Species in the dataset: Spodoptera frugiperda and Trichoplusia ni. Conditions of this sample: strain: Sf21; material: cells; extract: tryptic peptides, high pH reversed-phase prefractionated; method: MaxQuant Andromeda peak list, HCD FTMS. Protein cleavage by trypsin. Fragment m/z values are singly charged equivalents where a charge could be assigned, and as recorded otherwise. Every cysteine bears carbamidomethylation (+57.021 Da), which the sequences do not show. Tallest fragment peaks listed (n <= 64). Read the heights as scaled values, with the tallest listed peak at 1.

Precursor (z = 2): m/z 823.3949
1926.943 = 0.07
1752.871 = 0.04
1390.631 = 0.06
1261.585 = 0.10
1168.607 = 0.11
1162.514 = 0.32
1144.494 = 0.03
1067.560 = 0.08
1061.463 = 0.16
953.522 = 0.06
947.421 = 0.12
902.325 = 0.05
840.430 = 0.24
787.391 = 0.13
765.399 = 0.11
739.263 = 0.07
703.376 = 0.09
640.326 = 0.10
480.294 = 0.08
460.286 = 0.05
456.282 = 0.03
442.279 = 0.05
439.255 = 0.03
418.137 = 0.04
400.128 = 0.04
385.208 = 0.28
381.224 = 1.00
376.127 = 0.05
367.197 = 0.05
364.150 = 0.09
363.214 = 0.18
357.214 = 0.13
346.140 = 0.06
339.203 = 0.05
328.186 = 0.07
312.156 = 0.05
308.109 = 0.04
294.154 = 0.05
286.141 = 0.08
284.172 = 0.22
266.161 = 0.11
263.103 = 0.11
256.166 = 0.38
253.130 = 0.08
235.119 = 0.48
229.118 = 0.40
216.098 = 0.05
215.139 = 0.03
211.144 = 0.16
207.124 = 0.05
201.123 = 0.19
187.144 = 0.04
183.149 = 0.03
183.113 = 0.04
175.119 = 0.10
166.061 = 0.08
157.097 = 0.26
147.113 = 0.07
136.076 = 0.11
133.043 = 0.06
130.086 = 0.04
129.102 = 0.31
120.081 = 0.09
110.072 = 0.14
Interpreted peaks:
  110.07 immonium H
  120.08 immonium F
  129.10 a(2)+
  130.09 y(1)-NH3+
  133.04 immonium C(cam)
  147.11 y(1)+
  157.10 b(2)+
  183.11 internal VT-H2O
  201.12 internal VT
  207.12 internal PH-CO
  216.10 internal TN
  229.12 internal VE
  235.12 internal PH
  256.17 b(3)+
  266.16 y(2)-H2O+
  284.17 y(2)+
  308.11 internal CF
  328.19 internal VVE
  357.21 a(4)+
  363.21 y(3)-H2O+
  367.20 b(4)-H2O+
  376.13 internal TNC
  381.22 y(3)+
  385.21 b(4)+
  480.29 y(4)+
  640.33 y(5)+
  787.39 y(6)+
  947.42 y(7)+
  1061.46 y(8)+
  1144.49 y(9)-H2O+
  1162.51 y(9)+
  1261.59 y(10)+
  1390.63 y(11)+
Match: GVVEVTNCFCVPHK - 0.99
Error: +0.0 ppm; Cleavages seen: 12 of 13; Source protein: Eukaryotic translation initiation factor 3 subunit F (LOC118267366, A0A2H1WCK4); Taxon: Spodoptera frugiperda; Neutral mass: 1644.775 Da; Residues whose order the peaks leave open: G1-V2